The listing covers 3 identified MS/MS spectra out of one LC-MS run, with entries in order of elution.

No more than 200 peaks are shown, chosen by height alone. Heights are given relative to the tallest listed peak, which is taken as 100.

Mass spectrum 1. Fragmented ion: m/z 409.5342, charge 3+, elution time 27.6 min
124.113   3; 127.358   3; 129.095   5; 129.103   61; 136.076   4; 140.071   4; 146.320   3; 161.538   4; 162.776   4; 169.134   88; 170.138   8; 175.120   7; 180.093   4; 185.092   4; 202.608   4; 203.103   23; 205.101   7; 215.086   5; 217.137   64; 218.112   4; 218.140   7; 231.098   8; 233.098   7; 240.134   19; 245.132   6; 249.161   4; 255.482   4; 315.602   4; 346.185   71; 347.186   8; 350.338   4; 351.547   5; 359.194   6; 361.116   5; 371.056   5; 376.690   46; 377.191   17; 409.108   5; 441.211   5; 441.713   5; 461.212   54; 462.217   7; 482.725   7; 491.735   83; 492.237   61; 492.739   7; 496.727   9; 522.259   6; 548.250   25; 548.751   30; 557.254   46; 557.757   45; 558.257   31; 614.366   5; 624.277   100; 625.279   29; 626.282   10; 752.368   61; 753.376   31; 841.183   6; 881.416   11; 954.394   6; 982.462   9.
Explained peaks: 175.120 y1; 461.212 y4; 624.277 y5; 752.368 y6; 376.690 y6++; 982.462 y8; 491.735 y8++; 557.254 y9++; 245.132 b2; 346.185 b3; 881.416 b7; 441.211 b7++; 482.725 y8-H2O++; 548.250 y9-H2O++; 217.137 a2; 203.103 internal TE-CO; 205.101 internal MT-CO; 215.086 internal MT-H2O; 231.098 internal TE; 233.098 internal MT; 359.194 internal TEK; 522.259 internal TEKY; 136.076 imm. Y; 218.140 a2 isotope; 347.186 b3 isotope; 377.191 y6++ isotope; 441.713 b7++ isotope; 462.217 y4 isotope; 492.237 y8++ isotope; 492.739 y8++ 2nd isotope; 548.751 y9-H2O++ isotope; 557.757 y9++ isotope; 558.257 y9++ 2nd isotope; 625.279 y5 isotope; 626.282 y5 2nd isotope; 753.376 y6 isotope
Matches: {"IMTEKYN(deam)GNR": "almost certain"}

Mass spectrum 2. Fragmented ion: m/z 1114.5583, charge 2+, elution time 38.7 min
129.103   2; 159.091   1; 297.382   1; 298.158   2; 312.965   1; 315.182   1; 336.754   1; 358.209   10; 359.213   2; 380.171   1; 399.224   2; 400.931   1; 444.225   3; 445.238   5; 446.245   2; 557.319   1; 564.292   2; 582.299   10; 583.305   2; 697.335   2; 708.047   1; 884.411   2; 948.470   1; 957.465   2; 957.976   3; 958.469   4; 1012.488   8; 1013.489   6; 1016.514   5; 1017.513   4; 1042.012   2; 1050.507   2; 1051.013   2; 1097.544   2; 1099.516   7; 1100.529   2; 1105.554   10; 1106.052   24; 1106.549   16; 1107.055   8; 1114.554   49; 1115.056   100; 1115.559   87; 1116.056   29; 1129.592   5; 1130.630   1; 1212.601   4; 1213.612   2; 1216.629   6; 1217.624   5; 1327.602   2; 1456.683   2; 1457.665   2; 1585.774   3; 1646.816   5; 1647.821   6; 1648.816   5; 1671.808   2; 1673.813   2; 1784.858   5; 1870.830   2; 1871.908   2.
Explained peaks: 358.209 y3; 445.238 y4; 582.299 y5; 697.335 y6; 1012.488 y9; 1099.516 y10; 1212.601 y11; 1327.602 y12; 1456.683 y13; 1671.808 y15; 1784.858 y16; 957.465 y17++; 315.182 b2; 444.225 b3; 557.319 b4; 1016.514 b8; 1129.592 b9; 1216.629 b10; 1646.816 b14; 129.103 y1-H2O; 564.292 y5-H2O; 948.470 y17-H2O++; 298.158 b2-NH3; 1105.554 prec-H2O++; 1106.052 prec-NH3++; 1114.554 prec++; 159.091 imm. W; 359.213 y3 isotope; 446.245 y4 isotope; 583.305 y5 isotope; 1013.489 y9 isotope; 1017.513 b8 isotope; 1100.529 y10 isotope; 1106.549 prec-NH3++ isotope; 1107.055 prec-NH3++ 2nd isotope; 1115.056 prec++ isotope; 1115.559 prec++ 2nd isotope; 1116.056 prec++ 3rd isotope; 1213.612 y11 isotope; 1217.624 b10 isotope; 1647.821 b14 isotope; 1648.816 b14 2nd isotope
Matches: {"WKELSKEDLSPAFDHSPNK": "almost certain"}

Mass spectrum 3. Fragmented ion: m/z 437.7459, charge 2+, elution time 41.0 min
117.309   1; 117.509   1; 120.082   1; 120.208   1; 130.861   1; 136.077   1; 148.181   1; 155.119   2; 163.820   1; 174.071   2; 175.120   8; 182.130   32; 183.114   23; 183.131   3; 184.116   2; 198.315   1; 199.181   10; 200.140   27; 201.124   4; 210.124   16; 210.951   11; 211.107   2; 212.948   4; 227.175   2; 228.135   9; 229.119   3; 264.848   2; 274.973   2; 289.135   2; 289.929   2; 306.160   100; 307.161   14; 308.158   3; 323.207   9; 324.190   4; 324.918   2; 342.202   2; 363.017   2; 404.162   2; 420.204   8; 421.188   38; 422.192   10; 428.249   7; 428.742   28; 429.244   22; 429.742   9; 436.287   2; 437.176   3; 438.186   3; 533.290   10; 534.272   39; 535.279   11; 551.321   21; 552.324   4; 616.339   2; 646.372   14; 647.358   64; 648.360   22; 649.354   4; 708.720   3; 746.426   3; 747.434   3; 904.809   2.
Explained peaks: 175.120 y1; 306.160 y2; 421.188 y3; 534.272 y4; 647.358 y5; 746.426 y6; 228.135 b2; 289.135 y2-NH3; 404.162 y3-NH3; 210.124 b2-H2O; 211.107 b2-NH3; 323.207 b3-H2O; 324.190 b3-NH3; 551.321 b5-H2O; 200.140 a2; 428.742 prec-H2O++; 199.181 internal LL-CO; 201.124 internal LN(deam)-CO; 227.175 internal LL; 229.119 internal LN(deam); 342.202 internal LLN(deam); 307.161 y2 isotope; 422.192 y3 isotope; 429.244 prec-H2O++ isotope; 429.742 prec-H2O++ 2nd isotope; 535.279 y4 isotope; 552.324 b5-H2O isotope; 648.360 y5 isotope; 747.434 y6 isotope
Matches: {"QVLLN(deam)MR": "almost certain"}

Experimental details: The sample was obtained from Homo sapiens. The proteins underwent trypsin digestion. Frag. method: HCD.